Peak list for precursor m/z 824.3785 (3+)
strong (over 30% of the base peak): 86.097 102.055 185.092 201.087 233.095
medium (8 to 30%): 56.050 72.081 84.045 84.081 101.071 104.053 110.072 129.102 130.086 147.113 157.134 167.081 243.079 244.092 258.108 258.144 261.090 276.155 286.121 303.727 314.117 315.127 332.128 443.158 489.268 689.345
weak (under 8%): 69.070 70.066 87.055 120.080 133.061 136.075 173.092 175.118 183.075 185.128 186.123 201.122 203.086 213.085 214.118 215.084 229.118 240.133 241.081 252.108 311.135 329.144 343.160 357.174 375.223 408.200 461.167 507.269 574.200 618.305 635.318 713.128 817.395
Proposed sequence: EMAEMGVHNVQEAIDQAENVEK
Confidence: high, 90%
Modified residues: none | Formula: C101H163N29O39S2 | Mass error: +1.3 ppm | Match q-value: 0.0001 | Measured neutral mass: 2470.114 Da
Marked peaks: {"y1": 147.113, "y2": 276.155, "y3": 375.223, "y4": 489.268, "y5": 618.305, "y6": 689.345, "y7": 817.395, "b2": 261.090, "b3": 332.128, "b4": 461.167, "y1-18": 129.102, "y1-17": 130.086, "y2-18": 258.144, "b2-18": 243.079, "b3-18": 314.117, "b4-18": 443.158, "b5-18": 574.200, "a1": 102.055, "a2": 233.095, "int(AI-28)": 157.134, "int(AE-28)": 173.092, "int(AE-18)": 183.075, "int(AI)": 185.128, "int(NV-28)": 186.123, "int(AE)": 201.087, "int(ID-28)": 201.122, "int(MA)": 203.086, "int(NV)": 214.118, "int(ID)": 229.118, "int(DQ)": 244.092, "int(HN)": 252.108, "int(QE)": 258.108, "int(QEA-18)": 311.135, "int(DQA)": 315.127, "int(QEA)": 329.144, "int(ENV)": 343.160, "int(VQE)": 357.174, "int(GVHN)": 408.200, "V immonium": 72.081, "E-18 immonium": 84.045, "K-17 immonium": 84.081, "L/I immonium": 86.097, "N immonium": 87.055, "Q immonium": 101.071, "M immonium": 104.053, "H immonium": 110.072}

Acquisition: Sample organism: Fructobacillus tropaeoli. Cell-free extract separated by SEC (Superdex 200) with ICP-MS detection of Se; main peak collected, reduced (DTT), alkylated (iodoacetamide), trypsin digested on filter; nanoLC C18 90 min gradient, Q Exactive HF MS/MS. The sample: strain: CRL 2034; material: cell-free extract; medium: MRSf; time: 24 h growth; extract: size-exclusion chromatography selenium peak fraction, trypsin digest. Digested with trypsin. The instrument was Q Exactive HF, and the fragmentation method was HCD.